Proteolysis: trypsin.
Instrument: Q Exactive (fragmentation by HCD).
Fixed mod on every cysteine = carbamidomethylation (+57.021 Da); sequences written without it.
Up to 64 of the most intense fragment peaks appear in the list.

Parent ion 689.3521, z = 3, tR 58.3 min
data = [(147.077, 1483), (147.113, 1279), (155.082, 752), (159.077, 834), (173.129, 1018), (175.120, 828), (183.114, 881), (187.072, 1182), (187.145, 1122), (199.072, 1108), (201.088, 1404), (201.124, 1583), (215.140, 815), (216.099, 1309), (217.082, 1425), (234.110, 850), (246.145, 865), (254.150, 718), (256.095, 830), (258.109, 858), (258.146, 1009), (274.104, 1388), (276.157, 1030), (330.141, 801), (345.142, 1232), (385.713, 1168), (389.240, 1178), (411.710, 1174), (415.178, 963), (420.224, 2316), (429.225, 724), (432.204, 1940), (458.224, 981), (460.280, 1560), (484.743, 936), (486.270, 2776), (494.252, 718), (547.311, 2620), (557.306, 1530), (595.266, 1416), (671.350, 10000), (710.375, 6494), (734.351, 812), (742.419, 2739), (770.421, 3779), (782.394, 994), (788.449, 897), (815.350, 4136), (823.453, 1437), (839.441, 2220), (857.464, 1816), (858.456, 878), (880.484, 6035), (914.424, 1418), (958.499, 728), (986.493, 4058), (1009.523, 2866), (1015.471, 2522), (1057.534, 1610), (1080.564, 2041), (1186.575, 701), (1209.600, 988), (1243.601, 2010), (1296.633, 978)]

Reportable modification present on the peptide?
No reportable modification.

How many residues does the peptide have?
The peptide is 19 residues long.

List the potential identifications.
RTIDANVSEAEGIYSALEK
Posterior probability: 0.99

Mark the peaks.
ion	m/z
y1	147.113
int(SA)	159.077
int(DA)	187.072
int(TI-CO)	187.145
int(SE-H2O)	199.072
int(EA)	201.088
int(TI)	215.140
int(SE)	217.082
int(AEG)	258.109
y2-H2O	258.146
y2	276.157
b7 2+	385.713
y3	389.240
b8-H2O 2+	420.224
b8 2+	429.225
y4	460.280
b9-H2O 2+	484.743
b4	486.270
y5	547.311
b5	557.306
b6	671.350
y6	710.375
a7	742.419
b7	770.421
y15-NH3 2+	782.394
y7	823.453
b8-H2O	839.441
y8	880.484
a9	958.499
b9	986.493
y9	1009.523
b10	1057.534
y10	1080.564
b11	1186.575
y11	1209.600
b12	1243.601
y12	1296.633